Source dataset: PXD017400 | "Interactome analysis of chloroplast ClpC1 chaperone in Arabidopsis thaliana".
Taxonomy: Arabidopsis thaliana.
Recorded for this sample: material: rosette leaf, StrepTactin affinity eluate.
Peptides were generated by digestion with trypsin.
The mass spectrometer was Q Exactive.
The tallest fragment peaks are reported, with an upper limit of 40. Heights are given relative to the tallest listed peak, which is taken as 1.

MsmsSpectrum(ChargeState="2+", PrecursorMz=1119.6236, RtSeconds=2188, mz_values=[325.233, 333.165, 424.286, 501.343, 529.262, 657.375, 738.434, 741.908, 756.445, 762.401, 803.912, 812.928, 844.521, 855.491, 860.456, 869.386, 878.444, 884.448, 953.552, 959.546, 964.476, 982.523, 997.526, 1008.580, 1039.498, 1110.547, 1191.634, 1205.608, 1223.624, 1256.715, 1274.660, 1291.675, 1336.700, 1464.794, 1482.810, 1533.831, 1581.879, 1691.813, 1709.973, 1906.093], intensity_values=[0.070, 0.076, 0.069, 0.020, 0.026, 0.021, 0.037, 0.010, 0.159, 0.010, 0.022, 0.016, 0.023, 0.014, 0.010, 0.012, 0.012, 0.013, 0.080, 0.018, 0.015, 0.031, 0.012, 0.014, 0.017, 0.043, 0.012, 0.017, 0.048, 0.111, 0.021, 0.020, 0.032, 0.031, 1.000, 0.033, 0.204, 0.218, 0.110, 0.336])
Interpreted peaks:
| m/z | ion |
|---|---|
| 501.343 | y4 |
| 844.521 | y7 |
| 959.546 | y8 |
| 1256.715 | y11 |
| 1482.810 | y13 |
| 741.908 | y13²⁺ |
| 1581.879 | y14 |
| 1709.973 | y15 |
| 855.491 | y15²⁺ |
| 1906.093 | y17 |
| 953.552 | y17²⁺ |
| 657.375 | b5 |
| 756.445 | b6 |
| 762.401 | b13²⁺ |
| 1464.794 | y13-H2O |
| 1008.580 | y18-H2O²⁺ |
| 738.434 | b6-H2O |
| 803.912 | b14-H2O²⁺ |
| 860.456 | b15-H2O²⁺ |
Rank 1: (+57.02)-FQPVKVPEPTVDETIQILK (70%); else something unlisted (30%)